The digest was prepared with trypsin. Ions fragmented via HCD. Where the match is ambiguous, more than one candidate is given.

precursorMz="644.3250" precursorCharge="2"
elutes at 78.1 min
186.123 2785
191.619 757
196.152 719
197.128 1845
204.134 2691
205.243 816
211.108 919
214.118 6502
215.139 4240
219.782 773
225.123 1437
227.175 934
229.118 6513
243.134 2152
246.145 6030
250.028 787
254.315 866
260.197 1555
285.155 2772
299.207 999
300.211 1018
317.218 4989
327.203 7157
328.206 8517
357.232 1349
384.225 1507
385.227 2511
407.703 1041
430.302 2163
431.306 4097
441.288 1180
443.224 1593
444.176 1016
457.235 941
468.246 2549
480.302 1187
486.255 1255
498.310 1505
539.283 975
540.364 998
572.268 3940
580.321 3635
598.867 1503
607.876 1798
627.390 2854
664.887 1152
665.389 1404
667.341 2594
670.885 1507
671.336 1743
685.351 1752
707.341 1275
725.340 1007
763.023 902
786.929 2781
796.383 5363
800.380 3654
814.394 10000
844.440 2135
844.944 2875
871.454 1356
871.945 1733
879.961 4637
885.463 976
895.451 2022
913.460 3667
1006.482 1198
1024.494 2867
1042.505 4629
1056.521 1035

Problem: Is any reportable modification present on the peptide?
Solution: No modification to report.

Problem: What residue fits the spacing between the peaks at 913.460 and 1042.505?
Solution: The difference is 129.045, which corresponds to glutamate (E), residue mass 129.043.

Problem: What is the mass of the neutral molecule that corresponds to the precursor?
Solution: 1286.635 Da; that is (m/z − 1.00728) times 2.

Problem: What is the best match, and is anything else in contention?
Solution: ELKDAGAEVELN - secure

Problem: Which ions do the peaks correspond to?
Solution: 246.145 -> y2; 243.134 -> b2; 486.255 -> b4; 685.351 -> b7; 814.394 -> b8; 407.703 -> b8(2+); 913.460 -> b9; 457.235 -> b9(2+); 1042.505 -> b10; 229.118 -> y2-NH3; 225.123 -> b2-H2O; 468.246 -> b4-H2O; 539.283 -> b5-H2O; 667.341 -> b7-H2O; 796.383 -> b8-H2O; 895.451 -> b9-H2O; 1024.494 -> b10-H2O; 215.139 -> a2; 885.463 -> a9

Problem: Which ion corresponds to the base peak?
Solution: That's b8 at m/z 814.394, in other words the first 8 residues (ELKDAGAE), charge 1+.